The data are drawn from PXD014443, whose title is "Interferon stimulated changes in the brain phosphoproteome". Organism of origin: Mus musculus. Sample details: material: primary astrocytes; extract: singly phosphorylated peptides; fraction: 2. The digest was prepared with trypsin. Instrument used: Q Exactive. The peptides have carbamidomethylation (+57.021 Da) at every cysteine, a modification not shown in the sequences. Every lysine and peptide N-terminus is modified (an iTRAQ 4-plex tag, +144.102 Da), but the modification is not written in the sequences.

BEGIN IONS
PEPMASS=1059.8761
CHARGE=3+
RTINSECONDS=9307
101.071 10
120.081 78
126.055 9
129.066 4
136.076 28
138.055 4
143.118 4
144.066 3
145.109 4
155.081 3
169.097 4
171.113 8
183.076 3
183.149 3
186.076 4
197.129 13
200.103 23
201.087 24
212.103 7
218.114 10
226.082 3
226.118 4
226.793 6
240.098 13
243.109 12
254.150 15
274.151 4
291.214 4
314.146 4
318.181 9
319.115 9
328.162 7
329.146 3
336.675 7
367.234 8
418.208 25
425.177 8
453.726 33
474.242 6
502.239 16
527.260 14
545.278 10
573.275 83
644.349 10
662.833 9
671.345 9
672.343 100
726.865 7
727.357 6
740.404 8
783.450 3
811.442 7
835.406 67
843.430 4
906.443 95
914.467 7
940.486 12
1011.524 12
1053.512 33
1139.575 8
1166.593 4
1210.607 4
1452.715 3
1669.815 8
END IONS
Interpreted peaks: 101.071 is imm(Q), 120.081 is imm(F), 136.076 is imm(Y), 143.118 is AV-CO internal, 145.109 is intact tag, 155.081 is PG internal, 169.097 is AP internal, 171.113 is AV internal, 200.103 is y2-H2O, 201.087 is y2-NH3, 218.114 is y2, 243.109 is NQ internal, 274.151 is b1, 314.146 is QAN internal, 318.181 is FLG internal, 328.162 is y3-H2O, 329.146 is y3-NH3, 474.242 is a3, 502.239 is b3, 545.278 is a4, 573.275 is b4, 644.349 is a5, 672.343 is b5, 740.404 is PPGSKE internal, 835.406 is b6, 906.443 is b7, 1053.512 is b8, 1166.593 is b9, 1669.815 is y15
Leading candidate: ENNAVYAFLGLTAPPGSKEAEAQANQQA
Reliability: 90%
Mods: only the fixed ones
Chemical formula: C133[13C]6H217N37[15N]2O46
Precursor mass error: +2.6 ppm
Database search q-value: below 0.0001
From protein: Adapter Sh3bgrl (Sh3bgrl, Q9JJU8)
Location: 87-114
Precursor neutral mass: 3176.606 Da
Stretches of unproven order: G10-A13, P14-Q26, Q27-A28